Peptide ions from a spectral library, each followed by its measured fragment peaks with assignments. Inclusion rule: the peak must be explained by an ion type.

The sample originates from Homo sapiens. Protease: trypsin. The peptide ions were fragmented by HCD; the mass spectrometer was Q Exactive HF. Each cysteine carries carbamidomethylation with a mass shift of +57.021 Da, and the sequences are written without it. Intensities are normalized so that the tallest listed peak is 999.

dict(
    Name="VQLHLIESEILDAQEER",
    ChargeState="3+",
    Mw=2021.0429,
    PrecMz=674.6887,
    mass_to_charge=[175.119,199.180,227.175,228.133,304.160,591.367,632.304,747.333,860.422,1031.548,1049.566],
    rel_int=[320,341,121,100,83,115,443,999,565,145,393],
    ann=["y1","internal LI-CO","internal LI","b2","y2","b5","y5","y6","y7","b9-H2O","b9"]
)
Reliability: almost certain, 99%

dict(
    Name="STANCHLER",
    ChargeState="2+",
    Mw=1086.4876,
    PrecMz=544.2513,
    mass_to_charge=[84.045,86.097,87.056,102.056,110.072,112.087,161.092,171.076,175.119,189.087,242.113,304.160,417.245,554.307,714.337,828.376,899.423],
    rel_int=[358,265,152,198,399,308,187,513,999,332,177,259,296,511,288,368,480],
    ann=["immonium E-H2O","immonium L/I","immonium N","immonium E","immonium H","immonium R-NH3","a2","b2-H2O","y1","b2","b3-H2O","y2","y3","y4","y5","y6","y7"]
)
Reliability: almost certain, 99%

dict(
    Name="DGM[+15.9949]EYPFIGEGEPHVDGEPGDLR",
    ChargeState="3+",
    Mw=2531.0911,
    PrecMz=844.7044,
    mass_to_charge=[175.120,217.133,245.129,277.085,288.204,302.079,320.092,358.210,431.124,449.132,460.255,557.303,596.293,743.370,782.360,838.902,858.397,957.467,960.964,1191.585,1563.695],
    rel_int=[136,212,266,95,999,248,578,98,147,327,77,458,282,548,133,115,311,311,634,962,110],
    ann=["y1","internal PF-CO","internal PF","internal M[+15.9949]E","y2","b3-H2O","b3","internal PFI","b4-H2O","b4","y4","y5","y11++","y7","y15++","y16++","y8","y9","y18++","y11","y15"]
)
Reliability: almost certain, 99%

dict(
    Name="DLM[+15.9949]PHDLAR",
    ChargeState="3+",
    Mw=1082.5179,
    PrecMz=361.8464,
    mass_to_charge=[86.097,88.040,110.072,112.087,158.092,175.119,201.123,229.119,246.155,306.167,354.692,359.239,457.243,474.267,611.326,708.377],
    rel_int=[999,293,404,42,66,320,657,54,90,354,104,212,40,354,242,154],
    ann=["immonium L/I","a1","immonium H","immonium R-NH3","y1-NH3","y1","a2","b2","y2","y5++","y6++","y3","y4-NH3","y4","y5","y6"]
)
Reliability: almost certain, 99%

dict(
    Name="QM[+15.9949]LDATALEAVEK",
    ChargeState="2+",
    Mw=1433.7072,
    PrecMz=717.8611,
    mass_to_charge=[101.071,102.055,129.103,130.086,147.113,212.102,258.091,258.144,259.074,276.100,276.155,314.170,372.157,375.221,385.208,446.259,487.185,575.303,688.384,729.321,759.421,860.472,931.507,1042.494,1046.534,1159.618,1289.626],
    rel_int=[203,196,350,202,365,122,123,436,999,307,319,157,287,241,121,410,209,226,295,174,315,317,272,158,297,269,151],
    ann=["a1","immonium E","y1-H2O","y1-NH3","y1","b2-CH4SO","b2-H2O","y2-H2O","b2-NH3","b2","y2","internal ALE","b3-NH3","y3","internal ALEA","y4","b4-NH3","y5","y6","b7-H2O","y7","y8","y9","b10-H2O","y10","y11","y12-NH3"]
)
Reliability: almost certain, 99%

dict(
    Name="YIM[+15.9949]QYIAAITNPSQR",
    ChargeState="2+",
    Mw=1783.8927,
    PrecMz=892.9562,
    mass_to_charge=[136.076,249.160,276.102,277.155,424.192,439.167,487.263,552.253,601.306,702.352,715.312,815.443,886.471,957.512,1070.591,1233.674,1361.736],
    rel_int=[448,383,219,162,121,158,217,194,114,497,128,356,539,999,755,348,130],
    ann=["immonium Y","a2","internal M[+15.9949]Q","b2","b3","internal M[+15.9949]QY","y4","b4","y5","y6","b5","y7","y8","y9","y10","y11","y12"]
)
Reliability: almost certain, 99%